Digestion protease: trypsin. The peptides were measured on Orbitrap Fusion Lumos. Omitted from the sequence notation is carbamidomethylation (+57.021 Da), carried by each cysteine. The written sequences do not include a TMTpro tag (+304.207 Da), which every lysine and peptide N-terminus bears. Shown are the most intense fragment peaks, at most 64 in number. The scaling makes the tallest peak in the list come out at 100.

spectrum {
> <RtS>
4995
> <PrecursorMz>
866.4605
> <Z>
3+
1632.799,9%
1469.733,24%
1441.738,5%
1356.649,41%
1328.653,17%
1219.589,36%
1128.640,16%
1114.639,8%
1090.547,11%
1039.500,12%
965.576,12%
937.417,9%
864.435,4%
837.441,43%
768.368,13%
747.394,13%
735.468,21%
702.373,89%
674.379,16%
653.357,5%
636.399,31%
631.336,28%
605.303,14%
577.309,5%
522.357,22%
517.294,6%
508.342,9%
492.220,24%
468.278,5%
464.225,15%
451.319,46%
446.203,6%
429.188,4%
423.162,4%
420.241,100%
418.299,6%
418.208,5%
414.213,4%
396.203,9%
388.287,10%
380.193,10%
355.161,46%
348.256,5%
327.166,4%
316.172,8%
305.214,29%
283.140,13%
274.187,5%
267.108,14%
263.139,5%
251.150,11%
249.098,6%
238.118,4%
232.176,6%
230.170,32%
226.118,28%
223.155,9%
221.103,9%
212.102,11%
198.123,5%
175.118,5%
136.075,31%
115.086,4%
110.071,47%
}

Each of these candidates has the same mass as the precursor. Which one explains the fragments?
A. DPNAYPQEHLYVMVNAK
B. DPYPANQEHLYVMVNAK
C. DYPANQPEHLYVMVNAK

Option: A; peptide: DPNAYPQEHLYVMVNAK. Matched b and y fragment ions: 15 for A, 13 for B and 12 for C.

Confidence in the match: 0.99
Peak annotations:
420.241 b_1+
702.373 b_4+
110.071 imm. H
451.319 y_1+
355.161 internal PQE
1356.649 b_9+
1219.589 b_8+
136.075 imm. Y
636.399 y_3+
305.214 intact tag
226.118 internal PQ
631.336 b_3+
492.220 internal PQEH
1469.733 b_10+
522.357 y_2+
735.468 y_4+
1328.653 a_9+
1128.640 y_7+
674.379 a_4+
267.108 internal EH
605.303 internal PQEHL
768.368 internal PQEHLY
283.140 internal PNA
965.576 y_6+
251.150 internal HL
1090.547 b_7+
212.102 internal PN
380.193 internal EHL
223.155 internal HL-CO
1632.799 b_11+
517.294 b_2+
446.203 internal PNAY
249.098 internal EH-H2O
1441.738 a_10+
198.123 internal PQ-CO
263.139 internal YV
414.213 internal HLY